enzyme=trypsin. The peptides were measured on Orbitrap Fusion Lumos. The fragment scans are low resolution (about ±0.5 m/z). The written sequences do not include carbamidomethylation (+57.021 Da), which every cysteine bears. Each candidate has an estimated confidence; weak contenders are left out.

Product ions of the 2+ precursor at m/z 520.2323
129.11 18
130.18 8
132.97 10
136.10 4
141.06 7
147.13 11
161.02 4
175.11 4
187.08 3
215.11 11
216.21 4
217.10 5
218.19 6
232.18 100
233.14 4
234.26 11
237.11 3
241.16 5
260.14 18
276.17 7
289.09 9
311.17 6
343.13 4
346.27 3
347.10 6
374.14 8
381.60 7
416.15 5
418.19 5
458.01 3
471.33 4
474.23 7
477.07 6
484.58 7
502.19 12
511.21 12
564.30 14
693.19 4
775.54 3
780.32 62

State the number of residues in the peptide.
10 residues in total.

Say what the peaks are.
147.13 is y1+ +K; 218.19 is y2+ +A; 289.09 is y3+ +A; 564.30 is y6+ +SGM; 780.32 is y8+ +SE; 260.14 is b2+ +CV; 347.10 is b3+ +S; 129.11 is y1-H2O+; 132.97 is a1+; 232.18 is a2+; 511.21 is prec-H2O++

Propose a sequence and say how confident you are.
1. CVSESGMAAK (confidence 0.99)

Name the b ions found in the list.
b2 and b3.

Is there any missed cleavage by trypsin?
None present.

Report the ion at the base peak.
The peak at m/z 232.18 is a2+: the first 2 residues (CV), charge 1+, minus CO.